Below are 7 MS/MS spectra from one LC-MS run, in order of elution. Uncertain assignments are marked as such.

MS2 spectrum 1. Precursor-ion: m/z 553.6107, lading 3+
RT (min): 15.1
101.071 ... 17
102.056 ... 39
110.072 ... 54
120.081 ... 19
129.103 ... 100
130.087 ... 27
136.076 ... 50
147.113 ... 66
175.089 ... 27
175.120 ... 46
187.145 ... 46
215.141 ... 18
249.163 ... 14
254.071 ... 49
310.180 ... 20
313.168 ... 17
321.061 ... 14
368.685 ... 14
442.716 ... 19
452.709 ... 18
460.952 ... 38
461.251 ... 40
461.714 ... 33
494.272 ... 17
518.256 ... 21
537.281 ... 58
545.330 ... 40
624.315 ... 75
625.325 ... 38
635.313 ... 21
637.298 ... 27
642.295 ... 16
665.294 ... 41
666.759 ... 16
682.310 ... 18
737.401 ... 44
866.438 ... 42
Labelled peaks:
imm. E	102.056
imm. Y	136.076
y1	175.120
b7-H2O++	452.709
y4	461.251
b7++	461.714
b8++	518.256
y5	624.315
a5	637.298
b5	665.294
y6	737.401
y7	866.438
Rank 1: RYESEKELYNATR, probability 99%
Modifications: none
Formula: C71H111N21O25
Share of listed intensity explained: 38%
Species: Saccharomyces cerevisiae

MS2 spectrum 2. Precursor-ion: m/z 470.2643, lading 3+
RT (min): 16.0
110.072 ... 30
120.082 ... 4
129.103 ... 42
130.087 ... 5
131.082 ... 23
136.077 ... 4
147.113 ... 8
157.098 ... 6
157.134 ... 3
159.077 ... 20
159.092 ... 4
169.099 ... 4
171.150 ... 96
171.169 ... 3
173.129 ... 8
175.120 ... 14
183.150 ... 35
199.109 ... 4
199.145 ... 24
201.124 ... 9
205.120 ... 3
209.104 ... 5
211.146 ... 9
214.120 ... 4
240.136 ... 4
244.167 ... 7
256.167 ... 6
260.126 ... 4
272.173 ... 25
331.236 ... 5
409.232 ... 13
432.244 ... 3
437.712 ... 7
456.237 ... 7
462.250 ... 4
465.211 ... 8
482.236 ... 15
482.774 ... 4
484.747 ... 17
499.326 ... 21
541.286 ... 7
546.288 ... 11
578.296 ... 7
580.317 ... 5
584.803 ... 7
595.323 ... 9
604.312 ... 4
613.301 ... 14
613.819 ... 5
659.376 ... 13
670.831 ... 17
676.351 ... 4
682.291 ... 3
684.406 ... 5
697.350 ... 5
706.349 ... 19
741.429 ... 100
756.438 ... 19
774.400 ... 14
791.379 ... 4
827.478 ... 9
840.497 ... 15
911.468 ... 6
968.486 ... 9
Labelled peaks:
imm. H	110.072
y1-H2O	129.103
y1-NH3	130.087
y1	147.113
a2	173.129
b2	201.124
y9++	482.774
y7	756.438
y8	827.478
Rank 1: LSIMHAPSARPTK, probability 90%
Modifications: none
Formula: C61H105N19O17S
Share of listed intensity explained: 16%
Species: Saccharomyces cerevisiae

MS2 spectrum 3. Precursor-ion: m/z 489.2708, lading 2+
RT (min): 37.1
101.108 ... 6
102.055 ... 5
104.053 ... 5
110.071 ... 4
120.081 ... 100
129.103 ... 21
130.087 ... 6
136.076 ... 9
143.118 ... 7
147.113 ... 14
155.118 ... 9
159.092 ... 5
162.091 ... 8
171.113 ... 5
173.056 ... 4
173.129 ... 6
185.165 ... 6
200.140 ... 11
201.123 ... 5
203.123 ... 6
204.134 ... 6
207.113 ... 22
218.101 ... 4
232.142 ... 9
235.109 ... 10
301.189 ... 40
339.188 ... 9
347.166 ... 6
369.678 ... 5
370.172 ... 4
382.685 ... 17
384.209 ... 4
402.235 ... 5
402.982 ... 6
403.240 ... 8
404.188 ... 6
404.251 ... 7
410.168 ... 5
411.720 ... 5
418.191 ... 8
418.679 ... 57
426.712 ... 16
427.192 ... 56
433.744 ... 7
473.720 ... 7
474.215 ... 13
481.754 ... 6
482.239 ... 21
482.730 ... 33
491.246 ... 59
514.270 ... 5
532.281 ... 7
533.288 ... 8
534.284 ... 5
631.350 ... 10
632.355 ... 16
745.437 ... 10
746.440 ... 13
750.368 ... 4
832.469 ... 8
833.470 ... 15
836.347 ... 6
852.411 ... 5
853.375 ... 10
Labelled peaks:
imm. K	101.108
imm. E	102.055
imm. F	120.081
y1-H2O	129.103
y1-NH3	130.087
y1	147.113
y2	204.134
a2	207.113
b2	235.109
y3	301.189
y4	402.235
Rank 1: FSLVETPGK, probability 99%
Modifications: none
Formula: C45H72N10O14
Share of listed intensity explained: 28%
Species: Saccharomyces cerevisiae

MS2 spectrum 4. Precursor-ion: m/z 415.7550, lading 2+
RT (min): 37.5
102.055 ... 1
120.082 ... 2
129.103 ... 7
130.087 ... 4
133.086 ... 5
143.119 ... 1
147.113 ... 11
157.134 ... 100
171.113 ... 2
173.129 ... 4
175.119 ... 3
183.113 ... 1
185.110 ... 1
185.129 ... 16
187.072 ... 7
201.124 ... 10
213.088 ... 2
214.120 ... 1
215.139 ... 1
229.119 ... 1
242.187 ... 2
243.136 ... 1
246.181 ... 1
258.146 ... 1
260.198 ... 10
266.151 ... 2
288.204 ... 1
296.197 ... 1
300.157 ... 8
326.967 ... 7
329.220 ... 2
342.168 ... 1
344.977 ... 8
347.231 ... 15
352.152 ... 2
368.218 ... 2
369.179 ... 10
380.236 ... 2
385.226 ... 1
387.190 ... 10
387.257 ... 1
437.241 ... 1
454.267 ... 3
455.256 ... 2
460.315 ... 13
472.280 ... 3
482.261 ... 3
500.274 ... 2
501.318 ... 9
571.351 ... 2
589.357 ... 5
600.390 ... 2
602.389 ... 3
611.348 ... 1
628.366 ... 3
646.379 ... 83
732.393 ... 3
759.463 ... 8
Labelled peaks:
imm. E	102.055
y1-H2O	129.103
y1-NH3	130.087
int LG-CO	143.119
y1	147.113
a2	157.134
int LG	171.113
int LS-CO	173.129
int LS-H2O	183.113
b2	185.129
int GE	187.072
int LS	201.124
int EL-CO	215.139
y2-H2O	242.187
int EL	243.136
y2	260.198
int LGE	300.157
y3-H2O	329.220
y3	347.231
y7++	380.236
int GELS	387.190
y4	460.315
y5-H2O	571.351
y5	589.357
y6-H2O	628.366
y6	646.379
y7	759.463
Rank 1: ALGELSLK, probability 99%
Modifications: none
Formula: C37H67N9O12
Share of listed intensity explained: 79%

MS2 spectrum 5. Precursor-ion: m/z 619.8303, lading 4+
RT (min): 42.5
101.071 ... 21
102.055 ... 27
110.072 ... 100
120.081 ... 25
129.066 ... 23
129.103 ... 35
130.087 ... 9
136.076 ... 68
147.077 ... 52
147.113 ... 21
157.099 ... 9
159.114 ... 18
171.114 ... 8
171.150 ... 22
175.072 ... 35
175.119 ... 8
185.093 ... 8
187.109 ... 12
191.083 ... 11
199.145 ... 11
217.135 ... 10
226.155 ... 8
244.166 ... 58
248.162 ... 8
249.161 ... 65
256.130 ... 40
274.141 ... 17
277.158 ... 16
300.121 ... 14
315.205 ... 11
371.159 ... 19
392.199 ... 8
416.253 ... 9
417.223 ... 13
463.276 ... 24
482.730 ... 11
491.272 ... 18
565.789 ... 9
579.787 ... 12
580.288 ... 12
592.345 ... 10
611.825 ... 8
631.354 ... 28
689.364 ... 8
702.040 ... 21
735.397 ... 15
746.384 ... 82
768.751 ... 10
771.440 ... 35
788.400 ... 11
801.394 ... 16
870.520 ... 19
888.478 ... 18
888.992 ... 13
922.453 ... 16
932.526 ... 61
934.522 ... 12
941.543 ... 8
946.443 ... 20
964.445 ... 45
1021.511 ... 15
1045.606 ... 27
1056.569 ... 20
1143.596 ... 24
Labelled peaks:
imm. Q	101.071
imm. E	102.055
imm. H	110.072
imm. F	120.081
y1-H2O	129.103
y1-NH3	130.087
a2	147.077
y1	147.113
b2	175.072
y2-H2O	226.155
y2	244.166
b3-H2O	256.130
b3	274.141
y3	315.205
y4	416.253
y20+++	702.040
y17++	888.478
y9	932.526
y10	1045.606
Rank 1: SSVVAQEHGGITQHIGAFQITAPK, probability 90%
Modifications: none
Formula: C109H174N32O34
Share of listed intensity explained: 41%
Species: Saccharomyces cerevisiae

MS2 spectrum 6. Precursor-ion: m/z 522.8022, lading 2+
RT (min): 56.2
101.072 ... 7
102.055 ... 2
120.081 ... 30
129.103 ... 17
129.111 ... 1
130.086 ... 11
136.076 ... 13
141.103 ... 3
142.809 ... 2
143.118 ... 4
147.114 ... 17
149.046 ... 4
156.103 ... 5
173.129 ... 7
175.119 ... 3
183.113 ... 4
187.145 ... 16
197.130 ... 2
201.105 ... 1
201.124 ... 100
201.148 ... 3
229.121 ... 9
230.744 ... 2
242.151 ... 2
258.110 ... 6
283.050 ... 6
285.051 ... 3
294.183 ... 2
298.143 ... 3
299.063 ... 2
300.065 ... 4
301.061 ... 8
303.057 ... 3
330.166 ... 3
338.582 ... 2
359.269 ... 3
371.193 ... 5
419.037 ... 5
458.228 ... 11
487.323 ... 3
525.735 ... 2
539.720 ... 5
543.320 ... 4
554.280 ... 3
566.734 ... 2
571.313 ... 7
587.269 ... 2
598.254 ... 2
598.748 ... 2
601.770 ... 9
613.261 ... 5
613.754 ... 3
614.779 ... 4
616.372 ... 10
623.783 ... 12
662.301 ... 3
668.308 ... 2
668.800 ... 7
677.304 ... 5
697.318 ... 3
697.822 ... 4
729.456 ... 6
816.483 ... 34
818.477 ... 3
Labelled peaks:
imm. Q	101.072
imm. E	102.055
y1-H2O	129.103
y1-NH3	130.086
y1	147.114
a2	201.124
b2	229.121
int QI	242.151
int EQ	258.110
b3-H2O	298.143
int SLE	330.166
y3	359.269
int LEQ	371.193
int SLEQ	458.228
y4	487.323
y5	616.372
y6	729.456
y7	816.483
Rank 1: DISLEQIVK, probability 99%
Modifications: none
Formula: C46H81N11O16
Share of listed intensity explained: 53%
Species: Saccharomyces cerevisiae

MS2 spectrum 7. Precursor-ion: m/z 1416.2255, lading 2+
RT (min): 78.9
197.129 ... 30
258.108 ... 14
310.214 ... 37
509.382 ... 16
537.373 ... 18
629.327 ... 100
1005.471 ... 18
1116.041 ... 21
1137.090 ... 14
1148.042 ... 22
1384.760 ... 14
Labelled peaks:
int VP	197.129
int PVL	310.214
a5	509.382
b5	537.373
y5	629.327
y8	1005.471
y21-CH4SO++	1116.041
y21++	1148.042
Rank 1: KVPVLPM[Oxidation]VAGGSGLDEFINFDPEVER, probability 60%; alternatively other, probability 40%

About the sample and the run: The sample was sourced from Saccharomyces cerevisiae. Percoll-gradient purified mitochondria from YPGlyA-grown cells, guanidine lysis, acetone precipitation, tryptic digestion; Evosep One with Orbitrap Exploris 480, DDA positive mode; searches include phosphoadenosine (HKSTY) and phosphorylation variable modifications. Experimental condition: material: mitochondria; genotype: wild type; method: Orbitrap Exploris 480, DDA positive mode. Digestion protease: trypsin. Fragmentation was carried out by HCD.